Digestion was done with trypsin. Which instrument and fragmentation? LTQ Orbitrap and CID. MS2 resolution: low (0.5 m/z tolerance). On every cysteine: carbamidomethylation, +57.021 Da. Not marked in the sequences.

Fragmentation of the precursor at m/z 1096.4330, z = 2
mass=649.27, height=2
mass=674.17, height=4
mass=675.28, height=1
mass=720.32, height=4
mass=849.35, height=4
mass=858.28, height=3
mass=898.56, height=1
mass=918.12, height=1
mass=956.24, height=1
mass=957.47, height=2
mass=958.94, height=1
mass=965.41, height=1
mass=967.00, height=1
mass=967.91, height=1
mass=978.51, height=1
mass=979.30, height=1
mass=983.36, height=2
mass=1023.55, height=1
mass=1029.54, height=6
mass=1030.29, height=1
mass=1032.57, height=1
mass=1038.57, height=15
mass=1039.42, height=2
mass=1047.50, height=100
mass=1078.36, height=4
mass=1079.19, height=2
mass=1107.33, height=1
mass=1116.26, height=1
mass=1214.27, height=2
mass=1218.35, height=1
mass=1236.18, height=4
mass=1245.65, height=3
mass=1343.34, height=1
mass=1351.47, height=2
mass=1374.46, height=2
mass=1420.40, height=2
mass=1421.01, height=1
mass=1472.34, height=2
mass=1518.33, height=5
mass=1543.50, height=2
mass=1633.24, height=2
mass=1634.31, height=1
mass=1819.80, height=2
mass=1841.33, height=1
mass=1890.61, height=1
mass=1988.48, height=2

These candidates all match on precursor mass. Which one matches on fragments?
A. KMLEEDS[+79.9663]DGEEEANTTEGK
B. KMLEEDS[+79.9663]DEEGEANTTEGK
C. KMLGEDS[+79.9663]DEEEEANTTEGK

Best fit: C
Compare the matched b and y ions: 14 for A, 11 for B and 20 for C.

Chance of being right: 99%
Peak assignments:
1047.50	prec-H3PO4++
1518.33	y13+
674.17	b6+
849.35	y8+
720.32	y7+
1236.18	y11+
858.28	b8-H3PO4+
1245.65	b11-H3PO4+
1214.27	b10+
1633.24	y14+
1543.50	b13+
1351.47	y12+
1420.40	y13-H3PO4+
1374.46	b12-H3PO4+
1634.31	y14+ 13C
1343.34	b11+
1116.26	b10-H3PO4+
675.28	b6+ 13C
1890.61	b17-H3PO4+